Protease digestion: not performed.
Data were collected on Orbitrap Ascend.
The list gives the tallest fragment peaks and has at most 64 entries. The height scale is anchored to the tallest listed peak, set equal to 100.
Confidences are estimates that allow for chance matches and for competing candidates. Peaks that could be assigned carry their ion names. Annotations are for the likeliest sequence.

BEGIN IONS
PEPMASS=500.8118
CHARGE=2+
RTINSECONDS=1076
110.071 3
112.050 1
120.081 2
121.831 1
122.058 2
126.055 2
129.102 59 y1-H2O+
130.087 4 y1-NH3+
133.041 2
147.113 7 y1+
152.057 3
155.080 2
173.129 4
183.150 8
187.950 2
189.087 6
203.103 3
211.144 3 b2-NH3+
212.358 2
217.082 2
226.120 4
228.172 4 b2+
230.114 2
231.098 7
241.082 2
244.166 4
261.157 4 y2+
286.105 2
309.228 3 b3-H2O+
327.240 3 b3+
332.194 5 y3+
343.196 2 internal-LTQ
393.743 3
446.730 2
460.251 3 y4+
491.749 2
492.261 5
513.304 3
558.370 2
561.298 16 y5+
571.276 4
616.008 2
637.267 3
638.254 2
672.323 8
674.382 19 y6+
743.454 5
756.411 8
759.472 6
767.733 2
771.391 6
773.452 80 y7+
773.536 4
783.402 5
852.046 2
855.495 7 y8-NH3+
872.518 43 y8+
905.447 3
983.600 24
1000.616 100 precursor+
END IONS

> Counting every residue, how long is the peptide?
9 residues long.

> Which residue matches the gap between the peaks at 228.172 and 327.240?
The residue matching the gap of 99.068 is valine (V), residue mass 99.068.

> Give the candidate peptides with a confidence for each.
KVVLTQANK (prob. 0.99)

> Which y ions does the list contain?
y1, y2, y3, y4, y5, y6, y7 and y8.

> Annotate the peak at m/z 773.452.
Peak at m/z 773.452, assigned y7+: the last 7 residues (VLTQANK), charge 1+.